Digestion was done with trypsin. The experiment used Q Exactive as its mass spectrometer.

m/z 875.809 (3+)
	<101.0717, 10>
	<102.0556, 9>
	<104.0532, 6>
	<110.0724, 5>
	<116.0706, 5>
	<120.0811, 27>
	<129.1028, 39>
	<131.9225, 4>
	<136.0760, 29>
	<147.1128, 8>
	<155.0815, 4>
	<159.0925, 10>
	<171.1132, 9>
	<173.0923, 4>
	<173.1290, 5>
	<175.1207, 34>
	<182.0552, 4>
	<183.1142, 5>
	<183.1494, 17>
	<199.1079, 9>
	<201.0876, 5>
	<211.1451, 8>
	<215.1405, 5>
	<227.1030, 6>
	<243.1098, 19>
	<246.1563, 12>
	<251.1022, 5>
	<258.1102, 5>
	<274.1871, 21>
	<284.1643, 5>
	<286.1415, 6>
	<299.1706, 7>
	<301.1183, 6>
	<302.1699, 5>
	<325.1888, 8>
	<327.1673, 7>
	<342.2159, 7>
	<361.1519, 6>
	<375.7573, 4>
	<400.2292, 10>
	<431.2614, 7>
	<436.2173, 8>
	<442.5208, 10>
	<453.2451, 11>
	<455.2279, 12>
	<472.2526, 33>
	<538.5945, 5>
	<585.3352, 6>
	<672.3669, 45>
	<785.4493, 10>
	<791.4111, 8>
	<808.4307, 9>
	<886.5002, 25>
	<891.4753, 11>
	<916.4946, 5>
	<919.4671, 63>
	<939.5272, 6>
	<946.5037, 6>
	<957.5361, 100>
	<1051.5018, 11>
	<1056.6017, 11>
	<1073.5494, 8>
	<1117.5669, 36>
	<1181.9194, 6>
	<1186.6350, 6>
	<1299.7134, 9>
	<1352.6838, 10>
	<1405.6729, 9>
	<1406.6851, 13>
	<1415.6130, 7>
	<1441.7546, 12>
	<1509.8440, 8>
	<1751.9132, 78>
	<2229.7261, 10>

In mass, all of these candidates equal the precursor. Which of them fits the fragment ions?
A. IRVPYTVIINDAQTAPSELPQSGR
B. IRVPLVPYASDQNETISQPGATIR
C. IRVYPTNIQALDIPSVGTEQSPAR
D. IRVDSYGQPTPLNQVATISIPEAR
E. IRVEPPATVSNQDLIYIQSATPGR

Choice D, IRVDSYGQPTPLNQVATISIPEAR. b and y ion matches: 1 for A, 1 for B, 4 for C, 14 for D and 1 for E.

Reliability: secure, 99%
Ion assignments: Q immonium 101.0717, E immonium 102.0556, Y immonium 136.0760, internal AT-H2O 155.0815, internal VA 171.1132, internal AT 173.0923, y1 175.1207, internal PL-CO 183.1494, internal PT 199.1079, internal EA 201.0876, internal PL 211.1451, internal TI 215.1405, internal PE 227.1030, internal NQ 243.1098, y2 246.1563, internal SY 251.1022, y5-H2O^2+ 284.1643, internal QVA 299.1706, internal TIS 302.1699, internal PLN 325.1888, internal QPT 327.1673, internal PLNQ 453.2451, y4-NH3 455.2279, y4 472.2526, y5 585.3352, y6 672.3669, y7 785.4493, b7 791.4111, y8 886.5002, a8 891.4753, b8 919.4671, y9-H2O 939.5272, y18^2+ 946.5037, y9 957.5361, y10 1056.6017, b10 1117.5669, b13 1441.7546